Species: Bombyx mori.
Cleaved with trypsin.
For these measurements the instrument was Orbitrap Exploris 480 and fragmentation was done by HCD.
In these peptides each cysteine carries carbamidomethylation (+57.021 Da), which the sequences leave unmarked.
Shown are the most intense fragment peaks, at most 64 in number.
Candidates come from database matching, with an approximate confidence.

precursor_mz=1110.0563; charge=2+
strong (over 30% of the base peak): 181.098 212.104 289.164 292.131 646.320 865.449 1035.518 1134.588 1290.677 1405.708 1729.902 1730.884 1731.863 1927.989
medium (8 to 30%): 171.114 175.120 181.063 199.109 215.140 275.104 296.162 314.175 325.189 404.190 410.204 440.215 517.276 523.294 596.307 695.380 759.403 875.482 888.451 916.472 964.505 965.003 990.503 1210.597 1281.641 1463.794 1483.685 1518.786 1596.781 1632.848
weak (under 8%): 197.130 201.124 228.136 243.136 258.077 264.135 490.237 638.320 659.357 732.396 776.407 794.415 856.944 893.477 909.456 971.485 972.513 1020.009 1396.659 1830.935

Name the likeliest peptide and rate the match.
  YQPTPNIDK[Formyl]VFEIEIDGGR - 90%

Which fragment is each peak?
292.131 [b2]; 1729.902 [y15]; 181.098 [internal PT-H2O]; 1035.518 [y9]; 289.164 [y3]; 865.449 [y15^2+]; 1927.989 [y17]; 1405.708 [y12]; 212.104 [internal PN]; 1134.588 [y10]; 1290.677 [y11]; 646.320 [y6]; 759.403 [y7]; 171.114 [internal PT-CO]; 888.451 [y8]; 275.104 [b2-NH3]; 325.189 [internal PNI]; 199.109 [internal PT]; 175.120 [y1]; 404.190 [y4]; 440.215 [internal PNID]; 695.380 [internal PNIDK[Formyl]V]; 1518.786 [y13]; 596.307 [internal PNIDK[Formyl]]; 965.003 [y17^2+ 13C]; 517.276 [y5]; 964.505 [y17^2+]; 1632.848 [y14]; 523.294 [internal PTPNI]; 410.204 [internal PTPN]; 215.140 [internal EI-CO]; 296.162 [internal PTP]; 264.135 [a2]; 490.237 [b4]; 1020.009 [y18-NH3^2+]; 243.136 [internal EI]; 638.320 [internal PTPNID]; 1830.935 [y16]; 228.136 [internal NI]

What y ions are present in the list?
y1, y3, y4, y5, y6, y7, y8, y9, y10, y11, y12, y13, y14, y15, y16 and y17.

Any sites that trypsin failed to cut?
No missed sites.